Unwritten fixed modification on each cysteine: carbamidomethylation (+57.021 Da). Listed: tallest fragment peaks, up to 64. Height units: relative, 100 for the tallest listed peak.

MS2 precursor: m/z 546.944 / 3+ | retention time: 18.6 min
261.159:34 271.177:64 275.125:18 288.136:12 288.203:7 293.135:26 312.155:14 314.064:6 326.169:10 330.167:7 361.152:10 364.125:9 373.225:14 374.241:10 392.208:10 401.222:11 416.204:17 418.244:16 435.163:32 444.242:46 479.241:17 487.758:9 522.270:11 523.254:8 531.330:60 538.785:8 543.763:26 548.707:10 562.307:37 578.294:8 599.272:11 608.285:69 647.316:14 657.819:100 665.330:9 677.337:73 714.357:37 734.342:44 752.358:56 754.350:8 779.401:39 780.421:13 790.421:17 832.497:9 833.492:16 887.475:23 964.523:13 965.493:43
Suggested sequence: KAYGSASSPIDGLVHH
Confidence: confident, 99%
Molecular formula: C72H111N21O23 | Bonds covered: 8 of 15 | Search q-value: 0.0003 | Source protein: Thiazole synthase (thiG, Q1D7A6) | Residues: 246-261 | Taxon: Myxococcus xanthus
Peaks accounted for:
  275.125 y(2)-18
  293.135 y(2)
  326.169 int PID
  330.167 y(6)-18(2+)
  392.208 y(3)
  416.204 b(9)-18(2+)
  444.242 y(8)(2+)
  487.758 y(9)(2+)
  522.270 y(10)-18(2+)
  562.307 y(5)
  578.294 b(6)
  647.316 b(7)-18
  665.330 b(7)
  677.337 y(6)
  734.342 b(8)-18
  752.358 b(8)
  790.421 y(7)
  887.475 y(8)

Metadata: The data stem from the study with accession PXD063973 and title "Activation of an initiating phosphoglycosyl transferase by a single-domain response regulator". Derived from Myxococcus xanthus DK 1622. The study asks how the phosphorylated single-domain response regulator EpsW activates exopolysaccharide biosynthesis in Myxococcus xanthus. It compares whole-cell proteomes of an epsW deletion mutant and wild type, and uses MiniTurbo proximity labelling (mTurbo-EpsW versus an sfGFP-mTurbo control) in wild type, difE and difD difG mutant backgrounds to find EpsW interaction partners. Experimental condition: strain: DK1622 background; material: cells. Digestion: trypsin. MS/MS on Orbitrap Exploris 480, fragmentation by HCD.